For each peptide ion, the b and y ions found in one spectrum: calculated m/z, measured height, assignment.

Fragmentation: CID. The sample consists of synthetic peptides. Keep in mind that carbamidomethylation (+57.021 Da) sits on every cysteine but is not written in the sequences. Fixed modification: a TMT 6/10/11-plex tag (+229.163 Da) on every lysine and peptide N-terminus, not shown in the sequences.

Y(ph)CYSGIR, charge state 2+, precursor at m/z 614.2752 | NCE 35
-----
175.119 ... 12 = y1
288.203 ... 20 = y2
345.224 ... 48 = y3
432.257 ... 29 = y4
473.200 ... 14 = b1
595.320 ... 6 = y5
633.231 ... 11 = b2
755.350 ... 14 = y6
796.294 ... 43 = b3
883.326 ... 27 = b4
940.347 ... 53 = b5
1053.431 ... 100 = b6
-----

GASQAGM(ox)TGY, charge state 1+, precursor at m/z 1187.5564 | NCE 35
-----
358.229 ... 8 = b2
445.261 ... 18 = b3
544.207 ... 2 = y5
573.319 ... 91 = b4
615.244 ... 3 = y6
644.357 ... 100 = b5
701.378 ... 83 = b6
743.303 ... 3 = y7
830.335 ... 8 = y8
848.413 ... 59 = b7
901.372 ... 3 = y9
949.461 ... 66 = b8
1006.482 ... 49 = b9
-----

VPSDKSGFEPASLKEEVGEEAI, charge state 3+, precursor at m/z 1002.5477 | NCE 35
-----
329.239 ... 15 = b1
493.308 ... 4 = b5^2
536.824 ... 2 = b6^2
565.335 ... 4 = b7^2
616.832 ... 1 = y9^2
617.314 ... 2 = y6
628.350 ... 26 = b4
638.869 ... 11 = b8^2
703.390 ... 35 = b9^2
751.916 ... 5 = b10^2
752.409 ... 2 = y12^2
787.435 ... 16 = b11^2
800.935 ... 4 = y13^2
875.399 ... 1 = y8
887.493 ... 4 = b13^2
938.991 ... 2 = y15^2
985.608 ... 2 = b5
1066.122 ... 6 = b14^2
1072.640 ... 1 = b6
1129.662 ... 2 = b7
1130.643 ... 9 = b15^2
1189.646 ... 59 = y18^2
1195.165 ... 13 = b16^2
1232.657 ... 6 = y9
1244.699 ... 9 = b17^2
1247.160 ... 2 = y19^2
1276.730 ... 2 = b8
1290.676 ... 1 = y20^2
1337.731 ... 4 = b19^2
1339.202 ... 100 = y21^2
1345.741 ... 5 = y10
1402.252 ... 2 = b20^2
1405.773 ... 9 = b9
1432.773 ... 6 = y11
1503.810 ... 1 = y12
1600.863 ... 20 = y13
1729.906 ... 2 = y14
1933.996 ... 1 = y16
-----

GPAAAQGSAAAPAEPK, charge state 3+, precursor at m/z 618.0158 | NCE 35
-----
376.276 ... 4 = y1
385.734 ... 49 = y5^2
421.253 ... 7 = y6^2
455.282 ... 1 = b3
456.771 ... 2 = y7^2
473.328 ... 44 = y2
492.290 ... 1 = y8^2
526.319 ... 3 = b4
564.317 ... 1 = y10^2
597.356 ... 13 = b5
602.371 ... 11 = y3
673.408 ... 3 = y4
725.414 ... 4 = b6
770.461 ... 100 = y5
782.436 ... 1 = b7
841.498 ... 7 = y6
869.468 ... 2 = b8
912.535 ... 4 = y7
940.505 ... 2 = b9
1011.542 ... 5 = b10
1082.579 ... 27 = b11
-----

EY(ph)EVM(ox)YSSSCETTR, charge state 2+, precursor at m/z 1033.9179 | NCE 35
-----
359.213 ... 21 = b1
377.214 ... 19 = y3
464.195 ... 1 = y8^2
506.257 ... 13 = y4
545.727 ... 2 = y9^2
602.242 ... 17 = b2
619.245 ... 2 = y10^2
666.288 ... 22 = y5
731.285 ... 56 = b3
733.300 ... 3 = y12^2
753.320 ... 37 = y6
830.353 ... 66 = b4
840.352 ... 43 = y7
854.815 ... 3 = y13^2
927.384 ... 100 = y8
977.389 ... 57 = b5
1090.447 ... 62 = y9
1140.452 ... 44 = b6
1227.484 ... 5 = b7
1237.482 ... 28 = y10
1314.516 ... 6 = b8
1336.551 ... 29 = y11
1401.548 ... 6 = b9
1465.593 ... 5 = y12
1561.579 ... 2 = b10
1690.622 ... 17 = b11
1708.623 ... 15 = y13
1791.669 ... 3 = b12
1892.717 ... 6 = b13
-----

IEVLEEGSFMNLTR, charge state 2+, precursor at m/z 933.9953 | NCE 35
-----
343.254 ... 28 = b1
389.251 ... 21 = y3
472.297 ... 100 = b2
503.294 ... 5 = y4
571.365 ... 69 = b3
634.334 ... 6 = y5
684.449 ... 58 = b4
781.403 ... 11 = y6
813.492 ... 88 = b5
868.435 ... 12 = y7
925.456 ... 59 = y8
942.535 ... 37 = b6
999.556 ... 21 = b7
1054.499 ... 47 = y9
1086.588 ... 24 = b8
1183.541 ... 41 = y10
1233.656 ... 12 = b9
1296.625 ... 50 = y11
1364.697 ... 13 = b10
1395.694 ... 33 = y12
1478.740 ... 10 = b11
1524.736 ... 37 = y13
1591.824 ... 4 = b12
1692.872 ... 8 = b13
-----

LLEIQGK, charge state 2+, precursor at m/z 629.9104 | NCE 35
-----
343.254 ... 52 = b1
376.276 ... 13 = y1
433.297 ... 52 = y2
456.338 ... 43 = b2
561.356 ... 62 = y3
585.381 ... 100 = b3
674.440 ... 76 = y4
698.465 ... 46 = b4
803.482 ... 56 = y5
826.524 ... 40 = b5
883.545 ... 9 = b6
916.567 ... 81 = y6
-----

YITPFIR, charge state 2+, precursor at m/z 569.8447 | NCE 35
-----
175.119 ... 28 = y1
288.203 ... 4 = y2
393.234 ... 48 = b1
435.271 ... 2 = y3
506.318 ... 33 = b2
532.324 ... 20 = y4
607.365 ... 66 = b3
633.372 ... 29 = y5
746.456 ... 62 = y6
851.486 ... 100 = b5
964.570 ... 57 = b6
-----

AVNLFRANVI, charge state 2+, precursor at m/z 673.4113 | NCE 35
-----
231.170 ... 5 = y2
286.679 ... 4 = y5^2
301.207 ... 19 = b1
400.276 ... 12 = b2
416.250 ... 6 = y4
416.756 ... 3 = y7^2
465.790 ... 21 = b6^2
473.777 ... 9 = y8^2
501.308 ... 4 = b7^2
514.319 ... 17 = b3
523.311 ... 2 = y9^2
558.330 ... 57 = b8^2
572.352 ... 5 = y5
607.864 ... 100 = b9^2
627.403 ... 27 = b4
719.420 ... 9 = y6
774.471 ... 20 = b5
832.504 ... 7 = y7
930.572 ... 16 = b6
946.547 ... 19 = y8
1001.609 ... 1 = b7
1045.615 ... 18 = y9
1115.652 ... 2 = b8
-----

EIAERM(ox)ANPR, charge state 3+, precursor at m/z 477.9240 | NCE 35
-----
380.698 ... 1 = y6^2
414.742 ... 1 = b5^2
457.252 ... 100 = y4
580.800 ... 2 = b8^2
672.377 ... 1 = b4
-----

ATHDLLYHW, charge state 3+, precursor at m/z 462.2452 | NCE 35
-----
205.097 ... 14 = y1
270.161 ... 23 = b3^2
301.207 ... 6 = b1
327.674 ... 100 = b4^2
342.156 ... 7 = y2
384.216 ... 42 = b5^2
402.255 ... 9 = b2
423.711 ... 1 = y6^2
440.758 ... 44 = b6^2
492.240 ... 2 = y7^2
505.219 ... 11 = y3
522.290 ... 16 = b7^2
539.314 ... 4 = b3
542.764 ... 3 = y8^2
590.819 ... 65 = b8^2
618.303 ... 21 = y4
654.341 ... 3 = b4
731.388 ... 16 = y5
767.425 ... 2 = b5
846.414 ... 13 = y6
880.509 ... 5 = b6
1043.572 ... 10 = b7
-----

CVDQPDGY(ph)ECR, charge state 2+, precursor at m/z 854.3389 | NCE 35
-----
335.150 ... 6 = y2
390.201 ... 10 = b1
464.192 ... 1 = y3
488.665 ... 1 = y7^2
489.269 ... 12 = b2
604.296 ... 100 = b3
707.222 ... 2 = y4
732.355 ... 28 = b4
764.243 ... 70 = y5
829.408 ... 3 = b5
879.270 ... 5 = y6
944.435 ... 56 = b6
976.323 ... 20 = y7
1001.456 ... 2 = b7
1104.382 ... 2 = y8
1219.409 ... 6 = y9
1244.486 ... 2 = b8
1318.477 ... 4 = y10
1373.528 ... 6 = b9
1533.559 ... 2 = b10
-----

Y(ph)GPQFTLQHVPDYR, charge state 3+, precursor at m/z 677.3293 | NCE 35
-----
338.182 ... 47 = y2
393.698 ... 1 = y6^2
473.200 ... 2 = b1
514.270 ... 1 = y8^2
530.221 ... 2 = b2
550.262 ... 13 = y4
564.793 ... 3 = y9^2
627.274 ... 2 = b3
638.328 ... 4 = y10^2
649.330 ... 8 = y5
691.329 ... 19 = b9^2
740.863 ... 43 = b10^2
755.333 ... 6 = b4
786.389 ... 7 = y6
789.389 ... 1 = b11^2
846.903 ... 100 = b12^2
902.401 ... 3 = b5
914.448 ... 3 = y7
928.435 ... 1 = b13^2
1003.449 ... 1 = b6
1244.591 ... 5 = b8
-----